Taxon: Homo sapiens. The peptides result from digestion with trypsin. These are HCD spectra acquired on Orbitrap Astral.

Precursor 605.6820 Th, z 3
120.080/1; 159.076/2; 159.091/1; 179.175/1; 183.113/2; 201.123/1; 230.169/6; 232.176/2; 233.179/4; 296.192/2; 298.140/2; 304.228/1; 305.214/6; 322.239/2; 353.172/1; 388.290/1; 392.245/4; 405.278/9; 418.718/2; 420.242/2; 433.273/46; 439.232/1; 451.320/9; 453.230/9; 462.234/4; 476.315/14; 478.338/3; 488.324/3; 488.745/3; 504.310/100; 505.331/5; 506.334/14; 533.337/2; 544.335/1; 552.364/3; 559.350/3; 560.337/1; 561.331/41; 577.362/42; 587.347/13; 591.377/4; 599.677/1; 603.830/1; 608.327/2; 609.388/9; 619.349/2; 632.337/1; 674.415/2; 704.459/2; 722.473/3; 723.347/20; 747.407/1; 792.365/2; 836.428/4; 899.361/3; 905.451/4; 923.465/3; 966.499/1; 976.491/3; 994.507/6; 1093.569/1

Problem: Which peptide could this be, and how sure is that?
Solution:
1. (+304.21)-DSTDISAVLGTK(+304.21) [firm, 99%]

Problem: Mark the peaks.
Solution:
mz,ion
723.347,b4
451.320,y1
609.388,y3
305.214,cleaved tag
994.507,b7
392.245,a1
591.377,y3-H2O
905.451,b6-H2O
836.428,b5
722.473,y4
923.465,b6
976.491,b7-H2O
552.364,y2
608.327,b3
704.459,y4-H2O
296.192,y3-H2O 2+
420.242,b1
599.677,p-H2O 3+
1093.569,b8

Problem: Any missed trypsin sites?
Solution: No, none.

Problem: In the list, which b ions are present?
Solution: b1, b3, b4, b5, b6, b7 and b8.

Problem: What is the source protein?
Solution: Transforming acidic coiled-coil-containing protein 1 (TACC1, O75410), residues 158 to 169.

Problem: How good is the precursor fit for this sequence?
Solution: The theoretical m/z is 605.6834, which gives an error of -2.2 ppm.